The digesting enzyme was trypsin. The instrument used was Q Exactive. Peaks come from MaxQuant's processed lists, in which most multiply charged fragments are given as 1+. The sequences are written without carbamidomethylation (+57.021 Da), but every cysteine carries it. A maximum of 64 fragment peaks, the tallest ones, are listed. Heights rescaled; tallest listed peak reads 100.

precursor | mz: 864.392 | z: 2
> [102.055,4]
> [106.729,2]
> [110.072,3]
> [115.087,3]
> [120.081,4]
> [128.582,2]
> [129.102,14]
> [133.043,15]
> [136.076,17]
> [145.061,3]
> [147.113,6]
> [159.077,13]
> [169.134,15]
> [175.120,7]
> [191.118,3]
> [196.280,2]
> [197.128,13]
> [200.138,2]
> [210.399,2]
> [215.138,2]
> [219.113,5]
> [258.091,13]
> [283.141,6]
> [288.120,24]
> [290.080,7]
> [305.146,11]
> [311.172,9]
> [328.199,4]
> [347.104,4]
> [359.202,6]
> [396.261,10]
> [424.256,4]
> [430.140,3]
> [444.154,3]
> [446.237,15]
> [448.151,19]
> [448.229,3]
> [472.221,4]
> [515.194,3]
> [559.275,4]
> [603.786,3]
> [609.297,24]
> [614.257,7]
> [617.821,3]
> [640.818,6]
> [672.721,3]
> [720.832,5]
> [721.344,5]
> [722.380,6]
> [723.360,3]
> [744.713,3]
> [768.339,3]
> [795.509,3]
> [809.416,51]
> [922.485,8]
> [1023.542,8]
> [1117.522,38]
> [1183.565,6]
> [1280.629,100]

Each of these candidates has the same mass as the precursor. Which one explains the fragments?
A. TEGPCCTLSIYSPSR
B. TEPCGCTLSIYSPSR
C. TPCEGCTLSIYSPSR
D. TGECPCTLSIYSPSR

TGECPCTLSIYSPSR, labeled D.

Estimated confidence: 0.99
Peak identities:
ion	m/z
y1	175.120
y3	359.202
y4	446.237
y5	609.297
y6	722.380
y7	809.416
y8	922.485
y9	1023.542
y10	1183.565
y11	1280.629
y11^2	640.818
y12^2	720.832
b2	159.077
b3	288.120
b4	448.151
b4-H2O	430.140
internal TL-H2O	197.128
internal TL	215.138
internal CP	258.091
internal EC	290.080
internal GEC	347.104
internal GECP	444.154
internal PCTL	472.221
imm. E	102.055
imm. C(cam)	133.043
imm. Y	136.076